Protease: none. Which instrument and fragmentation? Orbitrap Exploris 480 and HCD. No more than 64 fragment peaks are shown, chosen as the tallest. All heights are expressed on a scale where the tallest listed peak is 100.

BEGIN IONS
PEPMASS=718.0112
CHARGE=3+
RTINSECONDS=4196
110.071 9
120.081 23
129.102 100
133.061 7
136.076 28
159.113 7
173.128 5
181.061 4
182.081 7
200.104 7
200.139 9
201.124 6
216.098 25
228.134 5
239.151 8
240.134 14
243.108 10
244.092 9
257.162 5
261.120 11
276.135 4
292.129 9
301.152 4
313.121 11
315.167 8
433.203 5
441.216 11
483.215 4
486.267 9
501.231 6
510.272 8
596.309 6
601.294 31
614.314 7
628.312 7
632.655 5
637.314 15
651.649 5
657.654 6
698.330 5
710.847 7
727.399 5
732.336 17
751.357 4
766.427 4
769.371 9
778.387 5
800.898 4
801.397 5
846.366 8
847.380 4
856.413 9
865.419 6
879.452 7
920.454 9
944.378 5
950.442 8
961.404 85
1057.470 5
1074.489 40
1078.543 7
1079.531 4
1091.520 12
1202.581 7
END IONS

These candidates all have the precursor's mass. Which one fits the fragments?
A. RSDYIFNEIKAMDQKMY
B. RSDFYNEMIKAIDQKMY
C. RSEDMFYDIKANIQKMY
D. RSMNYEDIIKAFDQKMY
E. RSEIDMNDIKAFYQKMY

E fits best. How many b and y ions match? 5 for A, 5 for B, 5 for C, 5 for D and 17 for E.

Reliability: 99%
Assignments: immonium F 120.081 | immonium Y 136.076 | y1 182.081 | internal-KA 200.139 | internal-QK 257.162 | internal-YQ 292.129 | b5^2 301.152 | y2 313.121 | y3 441.216 | b4 486.267 | internal-KAFY 510.272 | y9^2 596.309 | b5 601.294 | b11-H2O^2 628.312 | b11^2 637.314 | b12^2 710.847 | b6 732.336 | b14^2 856.413 | b15^2 920.454 | b8-NH3 944.378 | y7 950.442 | b8 961.404 | b9-NH3 1057.470 | b9 1074.489 | y8 1078.543 | b10 1202.581